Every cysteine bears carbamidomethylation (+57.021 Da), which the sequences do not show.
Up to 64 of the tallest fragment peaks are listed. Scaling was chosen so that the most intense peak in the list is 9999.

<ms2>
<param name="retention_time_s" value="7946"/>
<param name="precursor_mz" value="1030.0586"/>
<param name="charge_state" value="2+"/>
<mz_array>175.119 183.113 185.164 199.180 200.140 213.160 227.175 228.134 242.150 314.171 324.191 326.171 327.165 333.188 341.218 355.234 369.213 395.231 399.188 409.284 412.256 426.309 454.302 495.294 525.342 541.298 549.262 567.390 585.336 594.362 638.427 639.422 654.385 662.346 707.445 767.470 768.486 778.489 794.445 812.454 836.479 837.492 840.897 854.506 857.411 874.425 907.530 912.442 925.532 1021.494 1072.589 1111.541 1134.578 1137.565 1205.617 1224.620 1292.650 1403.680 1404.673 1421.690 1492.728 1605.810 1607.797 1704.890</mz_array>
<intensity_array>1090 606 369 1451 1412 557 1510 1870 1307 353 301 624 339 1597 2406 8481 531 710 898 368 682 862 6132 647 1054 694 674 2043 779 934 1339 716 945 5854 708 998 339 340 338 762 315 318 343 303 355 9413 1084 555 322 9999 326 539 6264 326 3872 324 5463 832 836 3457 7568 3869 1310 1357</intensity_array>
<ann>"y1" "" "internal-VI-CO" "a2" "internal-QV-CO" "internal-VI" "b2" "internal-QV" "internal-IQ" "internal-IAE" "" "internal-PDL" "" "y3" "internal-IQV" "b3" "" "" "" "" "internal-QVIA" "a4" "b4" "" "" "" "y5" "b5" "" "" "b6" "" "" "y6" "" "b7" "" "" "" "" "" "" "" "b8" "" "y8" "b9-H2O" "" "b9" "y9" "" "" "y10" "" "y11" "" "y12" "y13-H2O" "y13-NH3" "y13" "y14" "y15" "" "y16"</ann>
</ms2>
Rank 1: IIQVIAESAIFPDLSESAR 0.99
Modifications: none
Formula: C92H151N23O30
Bond coverage: 14 of 18
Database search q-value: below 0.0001

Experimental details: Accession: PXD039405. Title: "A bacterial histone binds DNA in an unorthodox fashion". Conditions of this sample: organism: Bdellovibrio bacteriovorus; material: cells; extract: whole cell extract; method: Q Exactive, HCD, 120 min gradient. Proteins were proteolysed with trypsin. Acquired with HCD fragmentation.